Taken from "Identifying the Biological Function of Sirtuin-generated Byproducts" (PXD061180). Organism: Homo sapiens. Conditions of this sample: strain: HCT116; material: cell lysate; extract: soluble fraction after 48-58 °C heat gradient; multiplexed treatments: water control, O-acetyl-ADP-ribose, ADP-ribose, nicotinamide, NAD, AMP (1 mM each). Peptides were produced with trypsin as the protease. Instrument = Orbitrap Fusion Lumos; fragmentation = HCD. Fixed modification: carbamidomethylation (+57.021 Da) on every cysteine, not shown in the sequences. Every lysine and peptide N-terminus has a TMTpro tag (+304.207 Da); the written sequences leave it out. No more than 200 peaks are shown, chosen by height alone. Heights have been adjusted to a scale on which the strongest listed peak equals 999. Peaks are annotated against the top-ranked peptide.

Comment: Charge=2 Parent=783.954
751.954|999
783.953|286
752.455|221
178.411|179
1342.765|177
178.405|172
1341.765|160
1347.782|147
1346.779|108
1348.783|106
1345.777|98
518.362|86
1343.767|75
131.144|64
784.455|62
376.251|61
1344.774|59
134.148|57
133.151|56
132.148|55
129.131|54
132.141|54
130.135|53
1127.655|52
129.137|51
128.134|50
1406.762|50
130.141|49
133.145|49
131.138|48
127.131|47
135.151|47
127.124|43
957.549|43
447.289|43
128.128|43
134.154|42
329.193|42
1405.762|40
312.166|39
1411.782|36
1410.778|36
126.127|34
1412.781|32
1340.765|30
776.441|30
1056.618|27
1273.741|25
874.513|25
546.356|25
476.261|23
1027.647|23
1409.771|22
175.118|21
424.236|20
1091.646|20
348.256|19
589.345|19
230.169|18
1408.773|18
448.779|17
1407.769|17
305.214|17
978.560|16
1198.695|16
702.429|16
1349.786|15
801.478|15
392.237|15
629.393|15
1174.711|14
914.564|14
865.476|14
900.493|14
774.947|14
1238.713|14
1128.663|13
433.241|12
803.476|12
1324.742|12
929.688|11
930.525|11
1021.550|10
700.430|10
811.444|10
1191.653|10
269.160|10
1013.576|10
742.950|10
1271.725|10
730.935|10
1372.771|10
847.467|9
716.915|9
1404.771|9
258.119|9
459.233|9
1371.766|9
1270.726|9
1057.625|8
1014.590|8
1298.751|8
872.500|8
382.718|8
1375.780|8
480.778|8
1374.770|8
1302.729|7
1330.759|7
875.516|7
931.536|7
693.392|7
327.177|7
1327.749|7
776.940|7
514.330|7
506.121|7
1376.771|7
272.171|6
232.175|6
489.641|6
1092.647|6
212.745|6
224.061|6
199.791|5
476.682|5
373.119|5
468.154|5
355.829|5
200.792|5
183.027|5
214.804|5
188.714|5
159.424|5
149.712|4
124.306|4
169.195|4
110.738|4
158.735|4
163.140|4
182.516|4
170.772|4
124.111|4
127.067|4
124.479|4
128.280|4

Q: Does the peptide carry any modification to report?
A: Yes, namely oxidation on M4.

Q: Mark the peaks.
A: 126.127 (reporter ion), 127.124 (reporter ion), 127.131 (reporter ion), 128.128 (reporter ion), 128.134 (reporter ion), 129.131 (reporter ion), 129.137 (reporter ion), 130.135 (reporter ion), 130.141 (reporter ion), 131.138 (reporter ion), 131.144 (reporter ion), 132.141 (reporter ion), 132.148 (reporter ion), 133.145 (reporter ion), 133.151 (reporter ion), 134.148 (reporter ion), 134.154 (reporter ion), 135.151 (reporter ion), 175.118 (y1), 305.214 (whole tag), 312.166 (y3-NH3), 329.193 (y3), 348.256 (a1), 376.251 (b1), 447.289 (b2), 459.233 (y4-NH3), 476.261 (y4), 518.362 (a3), 546.356 (b3), 589.345 (y5), 629.393 (b4-CH4SO), 693.392 (b4), 700.430 (b5-CH4SO), 702.429 (y6), 751.954 (p-CH4SO^2), 752.455 (p-CH4SO^2 M+1), 774.947 (p-H2O^2), 783.953 (p^2), 784.455 (p^2 M+1), 801.478 (b6-CH4SO), 803.476 (y7), 847.467 (b6-H2O), 865.476 (b6), 874.513 (y8), 875.516 (y8 M+1), 914.564 (b7-CH4SO), 957.549 (y9-CH4SO), 978.560 (b7), 1021.550 (y9), 1027.647 (b8-CH4SO), 1056.618 (y10-CH4SO), 1057.625 (y10-CH4SO M+1), 1091.646 (b8), 1092.647 (b8 M+1), 1127.655 (y11-CH4SO), 1128.663 (y11-CH4SO M+1), 1174.711 (b9-CH4SO), 1191.653 (y11), 1238.713 (b9), 1374.770 (b11-H2O), 1375.780 (b11-H2O M+1), 1376.771 (b11-H2O M+2)

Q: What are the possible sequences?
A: AAVM(ox)ATLLFPGR, 0.99

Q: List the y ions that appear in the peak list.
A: y1, y3, y4, y5, y6, y7, y8, y9 and y11.